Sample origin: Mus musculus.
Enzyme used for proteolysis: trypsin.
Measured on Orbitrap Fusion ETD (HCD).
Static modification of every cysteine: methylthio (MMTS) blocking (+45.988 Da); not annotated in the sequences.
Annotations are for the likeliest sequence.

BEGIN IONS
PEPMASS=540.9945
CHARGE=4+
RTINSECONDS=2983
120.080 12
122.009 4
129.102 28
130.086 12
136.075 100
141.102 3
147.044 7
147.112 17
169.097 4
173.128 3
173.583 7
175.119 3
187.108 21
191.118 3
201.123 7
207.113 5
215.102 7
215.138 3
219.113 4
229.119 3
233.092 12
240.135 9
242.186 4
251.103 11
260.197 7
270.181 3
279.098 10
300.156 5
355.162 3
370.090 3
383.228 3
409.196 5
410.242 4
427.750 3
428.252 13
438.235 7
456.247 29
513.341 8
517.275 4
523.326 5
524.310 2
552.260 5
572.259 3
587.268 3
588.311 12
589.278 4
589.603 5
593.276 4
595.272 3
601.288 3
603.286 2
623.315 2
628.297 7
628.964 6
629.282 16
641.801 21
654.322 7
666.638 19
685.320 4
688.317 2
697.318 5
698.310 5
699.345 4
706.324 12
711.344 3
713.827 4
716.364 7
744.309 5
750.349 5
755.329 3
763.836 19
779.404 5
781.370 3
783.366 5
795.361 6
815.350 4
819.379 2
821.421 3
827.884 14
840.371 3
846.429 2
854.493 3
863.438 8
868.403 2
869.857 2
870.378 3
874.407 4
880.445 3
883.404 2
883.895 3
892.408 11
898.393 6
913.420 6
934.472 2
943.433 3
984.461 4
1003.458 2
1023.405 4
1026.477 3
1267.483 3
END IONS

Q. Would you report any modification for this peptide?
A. Yes, deamidation on N13.

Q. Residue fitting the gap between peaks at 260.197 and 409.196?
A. A gap of 148.999 fits cysteine (C) with methylthio (MMTS) blocking, residue mass 148.997.

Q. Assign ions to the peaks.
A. {"y1 +K": 147.112, "y2 +I": 260.197, "y3 +C": 409.196, "y4 +Y": 572.259, "y5 +G": 629.282, "y6 +N[Deamidated]": 744.309, "y7 +A": 815.350, "y10^2 +VRD": 593.276, "y11^2 +P": 641.801, "y12^2 +E": 706.324, "y13^2 +D": 763.836, "y14^2 +K": 827.884, "y14^3": 552.260, "y15^2 +E": 892.408, "y15^3": 595.272, "y16^3 +V": 628.297, "y17^3 +D": 666.638, "b2 +YD": 279.098, "b14^2": 795.361, "y1-H2O": 129.102, "y1-NH3": 130.086, "y2-H2O": 242.186, "y12-H2O^2": 697.318, "y13-NH3^2": 755.329, "y14-NH3^2": 819.379, "y15-H2O^2": 883.404, "y15-NH3^2": 883.895, "a2": 251.103, "internal-DV-CO": 187.108, "internal-VE-CO": 201.123, "internal-DV": 215.102, "internal-VE": 229.119, "internal-GYC": 370.090, "internal-PVRDAN[Deamidated]": 654.322, "immonium Y": 136.075}

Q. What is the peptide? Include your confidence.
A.
* YDVEKDEPVRDAN[Deamidated]GYCIK (high, 99%)

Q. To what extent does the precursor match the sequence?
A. Error -0.7 ppm vs. calculated m/z 540.9949.

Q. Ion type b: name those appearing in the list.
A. b2 and b14.

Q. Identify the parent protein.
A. Long-chain fatty acid transport protein 2 (Slc27a2, O35488), residues 399 to 416.

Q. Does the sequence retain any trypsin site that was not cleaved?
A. 2 (after K5 and R10).